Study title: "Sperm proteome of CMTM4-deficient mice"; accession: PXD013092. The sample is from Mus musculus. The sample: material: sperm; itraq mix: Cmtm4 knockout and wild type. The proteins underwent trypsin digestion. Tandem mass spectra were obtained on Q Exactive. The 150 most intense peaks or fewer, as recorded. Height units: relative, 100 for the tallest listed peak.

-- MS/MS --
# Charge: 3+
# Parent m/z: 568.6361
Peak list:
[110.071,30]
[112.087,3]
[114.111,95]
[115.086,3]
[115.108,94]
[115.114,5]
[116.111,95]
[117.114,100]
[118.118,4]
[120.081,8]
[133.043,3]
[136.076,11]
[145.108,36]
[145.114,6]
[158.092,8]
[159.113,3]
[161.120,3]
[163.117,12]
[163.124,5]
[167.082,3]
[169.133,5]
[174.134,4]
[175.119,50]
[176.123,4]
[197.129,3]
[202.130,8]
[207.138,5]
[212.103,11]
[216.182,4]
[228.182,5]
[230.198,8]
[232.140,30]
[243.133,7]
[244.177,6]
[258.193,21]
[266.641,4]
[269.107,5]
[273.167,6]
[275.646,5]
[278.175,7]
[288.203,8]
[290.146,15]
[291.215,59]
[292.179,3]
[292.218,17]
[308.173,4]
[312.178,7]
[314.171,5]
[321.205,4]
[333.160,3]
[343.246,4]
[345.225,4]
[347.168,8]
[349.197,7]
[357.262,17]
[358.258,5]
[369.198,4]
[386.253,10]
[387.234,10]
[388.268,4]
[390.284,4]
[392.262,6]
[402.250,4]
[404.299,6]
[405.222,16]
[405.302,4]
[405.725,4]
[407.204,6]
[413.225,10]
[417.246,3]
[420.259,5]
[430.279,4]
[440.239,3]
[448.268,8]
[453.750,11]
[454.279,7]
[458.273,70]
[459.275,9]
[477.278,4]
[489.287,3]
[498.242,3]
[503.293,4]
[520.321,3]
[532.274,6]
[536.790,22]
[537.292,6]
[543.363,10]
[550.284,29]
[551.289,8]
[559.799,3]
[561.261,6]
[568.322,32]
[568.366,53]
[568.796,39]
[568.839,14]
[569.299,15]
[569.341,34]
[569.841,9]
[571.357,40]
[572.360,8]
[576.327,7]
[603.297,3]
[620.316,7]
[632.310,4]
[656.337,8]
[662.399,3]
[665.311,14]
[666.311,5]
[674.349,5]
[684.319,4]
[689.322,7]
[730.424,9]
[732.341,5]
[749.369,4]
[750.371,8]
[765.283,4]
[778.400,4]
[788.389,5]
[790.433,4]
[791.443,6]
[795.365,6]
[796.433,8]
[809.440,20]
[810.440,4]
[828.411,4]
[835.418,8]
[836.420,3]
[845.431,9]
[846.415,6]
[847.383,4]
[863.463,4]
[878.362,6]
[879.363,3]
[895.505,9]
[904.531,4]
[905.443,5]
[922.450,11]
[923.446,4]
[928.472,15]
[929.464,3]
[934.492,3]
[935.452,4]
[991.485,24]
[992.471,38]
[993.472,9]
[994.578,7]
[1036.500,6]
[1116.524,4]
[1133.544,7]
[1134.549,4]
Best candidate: (itraq4)-LEAIPNSGLDHTHR (firm)
Modified residues: an iTRAQ 4-plex tag on the N-terminus
Error: -0.5 ppm
Bond coverage: 13 of 13
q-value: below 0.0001
Observed mass: 1702.886 Da
Peak assignments: 175.119 (y1 +R), 312.178 (y2 +H), 413.225 (y3 +T), 550.284 (y4 +H), 275.646 (y4^2), 665.311 (y5 +D), 333.160 (y5^2), 778.400 (y6 +L), 835.418 (y7 +G), 922.450 (y8 +S), 1036.500 (y9 +N), 1133.544 (y10 +P), 258.193 (b1 +(itraq4)-L), 387.234 (b2 +E), 458.273 (b3 +A), 571.357 (b4 +I), 158.092 (y1-NH3), 532.274 (y4-H2O), 266.641 (y4-H2O^2), 1116.524 (y10-NH3), 230.198 (a1), 430.279 (a3), 543.363 (a4), 314.171 (int. EAI), 110.071 (Imm-H), 112.087 (Imm-R-NH3), 145.108 (intact tag), 114.111 (reporter ion), 115.108 (reporter ion), 115.114 (reporter ion), 116.111 (reporter ion), 117.114 (reporter ion), 118.118 (reporter ion iso1), 176.123 (y1 iso1), 459.275 (b3 iso1), 551.289 (y4 iso1), 572.360 (b4 iso1), 666.311 (y5 iso1), 836.420 (y7 iso1), 923.446 (y8 iso1), 1134.549 (y10 iso1)